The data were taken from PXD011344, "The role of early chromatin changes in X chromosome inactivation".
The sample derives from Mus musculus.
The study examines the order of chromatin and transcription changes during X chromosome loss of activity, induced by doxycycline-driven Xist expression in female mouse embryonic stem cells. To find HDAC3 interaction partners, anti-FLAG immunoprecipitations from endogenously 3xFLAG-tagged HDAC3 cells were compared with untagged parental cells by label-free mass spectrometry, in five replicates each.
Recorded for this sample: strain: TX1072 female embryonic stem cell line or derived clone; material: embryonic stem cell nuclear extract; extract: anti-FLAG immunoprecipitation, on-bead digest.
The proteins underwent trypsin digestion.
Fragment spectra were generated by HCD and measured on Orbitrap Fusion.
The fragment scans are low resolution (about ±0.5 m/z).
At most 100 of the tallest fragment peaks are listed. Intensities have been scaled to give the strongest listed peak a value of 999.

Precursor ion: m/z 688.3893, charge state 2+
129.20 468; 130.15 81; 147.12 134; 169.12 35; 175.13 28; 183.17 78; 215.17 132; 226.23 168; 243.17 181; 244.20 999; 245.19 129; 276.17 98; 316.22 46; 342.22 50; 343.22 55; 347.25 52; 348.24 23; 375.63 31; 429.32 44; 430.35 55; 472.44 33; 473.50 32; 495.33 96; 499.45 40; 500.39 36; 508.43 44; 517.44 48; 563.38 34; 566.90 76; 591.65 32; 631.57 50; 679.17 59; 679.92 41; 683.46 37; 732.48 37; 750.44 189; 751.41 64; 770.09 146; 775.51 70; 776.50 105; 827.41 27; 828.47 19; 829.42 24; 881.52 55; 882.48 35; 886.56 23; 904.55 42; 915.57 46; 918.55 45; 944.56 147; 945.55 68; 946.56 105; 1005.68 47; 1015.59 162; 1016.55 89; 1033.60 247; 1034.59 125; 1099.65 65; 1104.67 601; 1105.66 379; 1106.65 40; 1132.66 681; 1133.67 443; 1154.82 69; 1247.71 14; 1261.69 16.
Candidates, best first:
1) [Gln->pyro-Glu]-QNLRPGTPVSVPK (98%)
PTMs: cyclisation to pyroglutamate on the N-terminus
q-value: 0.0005
Taxon: Mus musculus
Order taken from the database: Q1-R4, P5-T7, P8-V9
Assignments:
* 147.12 = y1
* 244.20 = y2
* 343.22 = y3
* 430.35 = y4
* 881.52 = y9
* 495.33 = b4
* 750.44 = b7
* 946.56 = b9
* 1033.60 = b10
* 1132.66 = b11
* 129.20 = y1-18
* 1247.71 = y12-17
* 732.48 = b7-18
* 829.42 = b8-18
* 1015.59 = b10-18
* 918.55 = a9
* 1005.68 = a10
* 1104.67 = a11
* 226.23 = b2 or y2-18
* 751.41 = b7 isotope
* 882.48 = y9 isotope
* 1034.59 = b10 isotope
* 1133.67 = b11 isotope